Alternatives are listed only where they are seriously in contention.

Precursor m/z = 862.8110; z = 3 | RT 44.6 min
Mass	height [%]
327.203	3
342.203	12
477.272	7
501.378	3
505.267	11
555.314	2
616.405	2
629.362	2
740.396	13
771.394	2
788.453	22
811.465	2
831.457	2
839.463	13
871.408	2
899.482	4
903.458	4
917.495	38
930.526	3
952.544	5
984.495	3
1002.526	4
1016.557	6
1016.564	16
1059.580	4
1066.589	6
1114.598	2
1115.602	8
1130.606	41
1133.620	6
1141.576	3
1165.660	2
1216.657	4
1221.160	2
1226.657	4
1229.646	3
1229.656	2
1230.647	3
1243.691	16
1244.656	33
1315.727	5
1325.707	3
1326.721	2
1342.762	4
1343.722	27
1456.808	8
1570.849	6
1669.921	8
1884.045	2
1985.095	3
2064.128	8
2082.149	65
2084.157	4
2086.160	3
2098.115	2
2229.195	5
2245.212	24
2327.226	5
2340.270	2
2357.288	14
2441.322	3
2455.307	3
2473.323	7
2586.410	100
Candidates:
1) LDIYPTKVEGQVINVEGN[Deamidated]DKILK - 90%
PTMs: deamidation on N18; Molecular formula: C116H192N28O38; Monoisotopic mass: 2585.3952 Da; Explained intensity: 80%; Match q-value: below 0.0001; Residues the ladder does not order: D2-I3, G10-Q11, G17-N18, K20-I21, L22-K23
Annotated peaks: 327.203 [internal-PTK] | 342.203 [b3] | 477.272 [a4] | 501.378 [y4] | 505.267 [b4] | 555.314 [internal-PTKVE] | 616.405 [y5] | 788.453 [y7] | 831.457 [b7] | 899.482 [y8-H2O] | 917.495 [y8] | 930.526 [b8] | 1016.564 [y9] | 1059.580 [b9] | 1114.598 [y20-NH3++] | 1130.606 [y10] | 1216.657 [a11] | 1243.691 [y11] | 1244.656 [b11] | 1315.727 [a12] | 1325.707 [b12-H2O] | 1326.721 [b12-H2O isotope] | 1342.762 [y12] | 1343.722 [b12] | 1456.808 [b13] | 1570.849 [b14] | 1669.921 [b15] | 1884.045 [y17] | 1985.095 [y18] | 2064.128 [y19-H2O] | 2082.149 [y19] | 2245.212 [y20] | 2327.226 [b21] | 2340.270 [y21-H2O] | 2455.307 [y22-H2O] | 2473.323 [y22] | 2586.410 [prec]

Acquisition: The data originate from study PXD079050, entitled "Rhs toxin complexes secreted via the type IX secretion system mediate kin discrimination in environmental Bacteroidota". The sample was sourced from Chryseobacterium nematophagum. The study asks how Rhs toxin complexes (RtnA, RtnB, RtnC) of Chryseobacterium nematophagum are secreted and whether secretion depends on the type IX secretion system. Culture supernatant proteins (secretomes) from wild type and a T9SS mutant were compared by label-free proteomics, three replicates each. Sample details: material: culture supernatant (secreted proteins); genotype: wild type; time: overnight culture; extract: TCA precipitation. Digestion: trypsin. Tandem mass spectra were obtained on timsTOF HT.